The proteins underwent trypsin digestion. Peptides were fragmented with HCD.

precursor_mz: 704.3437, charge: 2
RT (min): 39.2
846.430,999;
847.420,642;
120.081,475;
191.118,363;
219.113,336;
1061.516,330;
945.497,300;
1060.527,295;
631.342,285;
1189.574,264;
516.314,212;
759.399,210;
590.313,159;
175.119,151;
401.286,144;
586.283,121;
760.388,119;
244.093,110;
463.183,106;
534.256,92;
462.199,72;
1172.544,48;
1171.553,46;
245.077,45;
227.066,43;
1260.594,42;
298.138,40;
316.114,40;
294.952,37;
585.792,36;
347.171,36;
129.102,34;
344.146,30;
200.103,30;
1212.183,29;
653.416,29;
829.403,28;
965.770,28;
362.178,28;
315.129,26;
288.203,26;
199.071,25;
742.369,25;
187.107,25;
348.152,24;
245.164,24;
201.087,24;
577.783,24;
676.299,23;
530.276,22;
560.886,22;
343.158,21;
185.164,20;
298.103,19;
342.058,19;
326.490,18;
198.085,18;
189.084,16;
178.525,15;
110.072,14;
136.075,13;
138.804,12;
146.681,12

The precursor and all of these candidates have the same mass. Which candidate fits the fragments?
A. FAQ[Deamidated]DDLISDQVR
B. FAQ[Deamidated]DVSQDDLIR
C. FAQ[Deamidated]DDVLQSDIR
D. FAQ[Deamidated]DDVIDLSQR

Option: B; peptide: FAQ[Deamidated]DVSQDDLIR.

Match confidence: 0.98
Peaks accounted for: 120.081: F immonium | 175.119: y1 | 187.107: internal VS | 191.118: a2 | 201.087: internal AQ[Deamidated] | 219.113: b2 | 244.093: internal QD | 245.077: internal Q[Deamidated]D | 288.203: y2 | 316.114: internal AQ[Deamidated]D | 344.146: internal Q[Deamidated]DV | 348.152: b3 | 401.286: y3 | 463.183: b4 | 516.314: y4 | 586.283: y10-H2O(2+) | 631.342: y5 | 742.369: y6-NH3 | 759.399: y6 | 829.403: y7-NH3 | 846.430: y7 | 945.497: y8 | 1060.527: y9 | 1171.553: y10-H2O | 1172.544: y10-NH3 | 1189.574: y10 | 1260.594: y11